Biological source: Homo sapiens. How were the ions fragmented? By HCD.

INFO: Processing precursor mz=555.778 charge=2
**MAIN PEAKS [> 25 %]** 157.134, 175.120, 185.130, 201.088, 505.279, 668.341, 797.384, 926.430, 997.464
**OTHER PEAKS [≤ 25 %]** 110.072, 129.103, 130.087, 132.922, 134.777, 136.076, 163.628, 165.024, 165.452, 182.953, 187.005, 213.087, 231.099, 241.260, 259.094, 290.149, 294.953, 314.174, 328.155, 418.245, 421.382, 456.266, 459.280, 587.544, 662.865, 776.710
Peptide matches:
- LAEEYSKDR | very high, 99%
Molecular formula: C47H75N13O18
Theoretical neutral mass: 1109.5353 Da
Backbone bonds with an ion: 8 of 8
Protein match: Ubiquitin-conjugating enzyme E2 L3 (UBE2L3, P68036)
Protein's organism: Homo sapiens
Measured neutral mass: 1109.541 Da
Residues whose order the peaks leave open: none
Interpreted peaks:
  175.120 y1
  290.149 y2
  418.245 y3
  505.279 y4
  668.341 y5
  797.384 y6
  926.430 y7
  997.464 y8
  185.130 b2
  314.174 b3
  157.134 a2
  201.088 int. AE
  231.099 int. EE-28
  259.094 int. EE
  136.076 imm Y